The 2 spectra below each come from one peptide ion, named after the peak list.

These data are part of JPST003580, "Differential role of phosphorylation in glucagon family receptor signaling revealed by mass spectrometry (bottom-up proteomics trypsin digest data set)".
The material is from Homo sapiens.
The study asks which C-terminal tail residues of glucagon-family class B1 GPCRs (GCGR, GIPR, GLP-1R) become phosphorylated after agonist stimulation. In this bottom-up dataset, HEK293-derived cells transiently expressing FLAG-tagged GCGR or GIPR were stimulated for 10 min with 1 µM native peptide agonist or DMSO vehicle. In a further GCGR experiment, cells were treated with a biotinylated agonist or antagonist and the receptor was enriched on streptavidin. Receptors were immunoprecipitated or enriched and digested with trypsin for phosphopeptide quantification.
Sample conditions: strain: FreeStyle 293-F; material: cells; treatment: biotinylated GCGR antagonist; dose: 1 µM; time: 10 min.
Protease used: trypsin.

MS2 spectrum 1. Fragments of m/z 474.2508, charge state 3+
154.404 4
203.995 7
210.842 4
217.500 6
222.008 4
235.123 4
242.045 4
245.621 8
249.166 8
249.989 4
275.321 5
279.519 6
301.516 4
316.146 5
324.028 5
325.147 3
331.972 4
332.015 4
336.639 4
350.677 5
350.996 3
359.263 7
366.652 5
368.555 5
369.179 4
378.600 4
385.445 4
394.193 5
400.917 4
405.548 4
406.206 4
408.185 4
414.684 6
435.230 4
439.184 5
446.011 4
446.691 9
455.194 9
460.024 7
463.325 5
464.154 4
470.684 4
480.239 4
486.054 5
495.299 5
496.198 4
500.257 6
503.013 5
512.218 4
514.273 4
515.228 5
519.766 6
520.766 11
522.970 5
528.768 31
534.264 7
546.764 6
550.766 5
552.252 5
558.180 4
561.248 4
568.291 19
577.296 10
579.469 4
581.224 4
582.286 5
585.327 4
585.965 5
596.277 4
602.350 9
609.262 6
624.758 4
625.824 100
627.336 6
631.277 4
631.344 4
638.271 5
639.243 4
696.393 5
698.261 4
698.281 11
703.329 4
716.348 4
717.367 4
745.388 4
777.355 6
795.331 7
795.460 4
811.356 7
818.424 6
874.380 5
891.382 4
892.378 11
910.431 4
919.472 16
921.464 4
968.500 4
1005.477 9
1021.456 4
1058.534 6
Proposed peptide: GLPPHTTDQDLVK, probability 99%
Chemical formula: C62H101N17O21 | Bonds covered: 7 of 12 | Protein match: RNA-binding motif, single-stranded-interacting protein 1 (RBMS1, P29558)
Fragment assignments:
* 350.68 = y6-NH3++
* 359.26 = y3
* 519.77 = y9-H2O++
* 528.77 = y9++
* 534.26 = int PPHTT
* 568.29 = y10-H2O++
* 577.30 = y10++
* 585.33 = y5-NH3
* 602.35 = y5
* 625.82 = y11++
* 818.42 = y7
* 919.47 = y8

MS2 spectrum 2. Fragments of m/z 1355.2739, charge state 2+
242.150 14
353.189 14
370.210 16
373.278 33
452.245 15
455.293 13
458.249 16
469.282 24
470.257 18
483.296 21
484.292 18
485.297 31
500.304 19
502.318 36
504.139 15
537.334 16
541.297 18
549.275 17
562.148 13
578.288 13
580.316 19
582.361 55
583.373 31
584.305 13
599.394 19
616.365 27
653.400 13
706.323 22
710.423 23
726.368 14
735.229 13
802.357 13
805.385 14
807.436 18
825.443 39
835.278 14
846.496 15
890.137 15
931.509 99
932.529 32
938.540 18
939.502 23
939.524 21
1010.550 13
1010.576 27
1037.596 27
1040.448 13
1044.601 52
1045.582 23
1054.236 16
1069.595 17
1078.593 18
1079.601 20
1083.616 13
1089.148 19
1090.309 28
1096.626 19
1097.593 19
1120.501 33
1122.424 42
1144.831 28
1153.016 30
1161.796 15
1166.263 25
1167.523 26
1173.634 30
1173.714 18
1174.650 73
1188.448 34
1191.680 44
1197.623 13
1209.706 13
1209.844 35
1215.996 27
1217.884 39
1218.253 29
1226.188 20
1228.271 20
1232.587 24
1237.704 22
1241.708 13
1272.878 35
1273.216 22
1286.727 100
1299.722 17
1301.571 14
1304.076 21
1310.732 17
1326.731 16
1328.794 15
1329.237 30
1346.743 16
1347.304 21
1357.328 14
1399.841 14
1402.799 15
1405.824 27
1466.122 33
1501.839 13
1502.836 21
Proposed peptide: IQQLVQDIASLTLLEISDLNELLK, probability 99%
Chemical formula: C121H209N29O40 | Bonds covered: 16 of 23 | Protein match: Large ribosomal subunit protein bL12m (MRPL12, P52815)
Fragment assignments:
* 242.15 = b2
* 370.21 = b3
* 373.28 = y3
* 483.30 = b4
* 485.30 = y4-NH3
* 502.32 = y4
* 582.36 = b5
* 616.37 = y5
* 710.42 = b6
* 807.44 = b7-H2O
* 825.44 = b7
* 931.51 = y8
* 938.54 = b8
* 1044.60 = y9
* 1078.59 = b10-H2O
* 1079.60 = b10-H2O isotope
* 1173.63 = y10
* 1191.68 = b11-H2O
* 1209.71 = b11
* 1226.19 = y22-NH3++
* 1286.73 = y11
* 1310.73 = b12
* 1346.74 = parent-NH3++
* 1405.82 = b13-H2O